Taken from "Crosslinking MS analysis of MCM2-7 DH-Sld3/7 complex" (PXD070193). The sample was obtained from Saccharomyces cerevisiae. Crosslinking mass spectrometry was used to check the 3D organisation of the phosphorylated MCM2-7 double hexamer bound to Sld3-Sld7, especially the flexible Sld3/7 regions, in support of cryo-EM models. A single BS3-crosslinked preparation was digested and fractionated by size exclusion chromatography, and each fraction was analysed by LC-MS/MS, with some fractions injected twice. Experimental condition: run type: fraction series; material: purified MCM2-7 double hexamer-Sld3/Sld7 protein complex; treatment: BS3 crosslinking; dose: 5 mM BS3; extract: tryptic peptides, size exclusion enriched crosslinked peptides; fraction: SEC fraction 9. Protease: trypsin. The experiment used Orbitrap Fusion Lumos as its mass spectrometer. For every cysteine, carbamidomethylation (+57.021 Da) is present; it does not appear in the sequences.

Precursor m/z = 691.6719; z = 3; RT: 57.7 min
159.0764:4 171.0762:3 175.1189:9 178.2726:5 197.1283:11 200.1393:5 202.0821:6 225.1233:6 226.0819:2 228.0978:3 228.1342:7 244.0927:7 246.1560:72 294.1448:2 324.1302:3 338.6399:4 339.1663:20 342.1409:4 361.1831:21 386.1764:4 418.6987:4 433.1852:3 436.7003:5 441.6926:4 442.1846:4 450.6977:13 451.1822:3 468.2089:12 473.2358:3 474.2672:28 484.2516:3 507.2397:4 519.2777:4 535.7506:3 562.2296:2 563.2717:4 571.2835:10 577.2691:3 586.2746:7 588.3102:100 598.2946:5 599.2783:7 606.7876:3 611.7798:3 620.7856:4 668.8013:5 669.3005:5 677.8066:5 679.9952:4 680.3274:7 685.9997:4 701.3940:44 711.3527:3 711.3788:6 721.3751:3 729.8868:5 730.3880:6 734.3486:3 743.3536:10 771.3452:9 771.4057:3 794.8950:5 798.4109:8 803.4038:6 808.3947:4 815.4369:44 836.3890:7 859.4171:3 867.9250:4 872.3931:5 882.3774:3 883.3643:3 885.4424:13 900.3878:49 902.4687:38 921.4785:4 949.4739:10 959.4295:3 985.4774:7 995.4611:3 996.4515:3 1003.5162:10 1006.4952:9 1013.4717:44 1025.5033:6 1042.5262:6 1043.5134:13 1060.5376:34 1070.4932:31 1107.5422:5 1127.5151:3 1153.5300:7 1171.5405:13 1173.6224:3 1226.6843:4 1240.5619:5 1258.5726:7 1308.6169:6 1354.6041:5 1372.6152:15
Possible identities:
  [Gln->pyro-Glu]-QLNEM[Oxidation]RELGTSNLNLDAR | confident
Mods: cyclisation to pyroglutamate on the N-terminus and oxidation on M5
Chemical formula: C84H141N27O32S
Theoretical neutral mass: 2071.9957 Da
Mass error: -0.9 ppm
Bond coverage: 16 of 17
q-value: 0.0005
Source protein: DNA replication licensing factor MCM4 (MCM4, P30665)
Protein positions: 229-246
Organism: Saccharomyces cerevisiae
Measured neutral mass: 2071.994 Da
Order not shown by the fragments: Q1-L2
Peak annotations: 588.3102 (y5), 246.1560 (y2), 900.3878 (b7), 701.3940 (y6), 815.4369 (y7), 1013.4717 (b8), 902.4687 (y8), 1060.5376 (y10), 1070.4932 (b9), 474.2672 (y4), 361.1831 (y3), 339.1663 (b3), 1372.6152 (b12), 1171.5405 (b10), 1043.5134 (y10-NH3), 450.6977 (b7++), 885.4424 (y8-NH3), 468.2089 (b4), 197.1283 (a2), 949.4739 (b8-CH4SO), 1003.5162 (y9), 743.3536 (b13++), 571.2835 (y5-NH3), 1006.4952 (b9-CH4SO), 771.3452 (b6), 175.1189 (y1), 798.4109 (y7-NH3), 244.0927 (internal-NE), 1258.5726 (b11), 985.4774 (a8), 836.3890 (b7-CH4SO), 228.1342 (internal-LN), 1153.5300 (b10-H2O), 586.2746 (b10++), 202.0821 (internal-SN), 1042.5262 (y10-H2O), 1308.6169 (b12-CH4SO), 225.1233 (b2), 803.4038 (y14++), 730.3880 (y13++ M+1), 729.8868 (y13++), 200.1393 (internal-LN-CO), 677.8066 (b12-H2O++), 1240.5619 (b11-H2O), 1107.5422 (b10-CH4SO), 872.3931 (a7), 794.8950 (y14-NH3++), 1354.6041 (b12-H2O), 620.7856 (b11-H2O++), 386.1764 (b6++), 685.9997 (precursor-NH3+++), 159.0764 (internal-GT), 442.1846 (b7-NH3++), 507.2397 (b8++), 441.6926 (b7-H2O++), 867.9250 (y15++), 771.4057 (y14-CH4SO++), 734.3486 (b13-H2O++), 996.4515 (b8-NH3), 883.3643 (b7-NH3), 995.4611 (b8-H2O), 451.1822 (b4-NH3), 882.3774 (b7-H2O), 721.3751 (y13-NH3++), 535.7506 (b9++), 433.1852 (internal-EM[Oxidation]R), 577.2691 (b10-H2O++), 859.4171 (y15-NH3++), 1173.6224 (y11), 562.2296 (internal-EM[Oxidation]RE), 226.0819 (internal-NE-H2O)